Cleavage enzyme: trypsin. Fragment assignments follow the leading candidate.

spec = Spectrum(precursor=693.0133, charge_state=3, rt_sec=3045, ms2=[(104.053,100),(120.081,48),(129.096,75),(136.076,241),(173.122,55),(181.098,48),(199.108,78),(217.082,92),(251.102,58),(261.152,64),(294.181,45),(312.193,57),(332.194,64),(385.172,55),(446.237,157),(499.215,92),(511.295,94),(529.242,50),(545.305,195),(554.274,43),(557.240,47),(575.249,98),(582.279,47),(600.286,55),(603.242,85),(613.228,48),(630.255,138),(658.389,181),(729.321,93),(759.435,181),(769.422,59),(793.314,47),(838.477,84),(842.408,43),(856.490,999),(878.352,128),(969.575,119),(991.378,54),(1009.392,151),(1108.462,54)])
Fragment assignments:
332.194	y4
446.237	y5
545.305	y6
658.389	y7
759.435	y8
856.490	y9
969.575	y10
217.082	b2
878.352	b8
1009.392	b9
1108.462	b10
838.477	y9-H2O
991.378	b9-H2O
181.098	int PT-H2O
199.108	int PT
294.181	int IPT-H2O
312.193	int IPT
385.172	int PGTE
499.215	int PGTEN
630.255	int PGTENM
104.053	immonium M
136.076	immonium Y
Best hit: TDYPGTENMVIPTIVNAGGK
Conf.: 0.99
Mods: none; Molecular formula: C90H145N23O31S; Precursor mass error: -0.8 ppm; Matched intensity: 75%; Cleavages seen: 10 of 19; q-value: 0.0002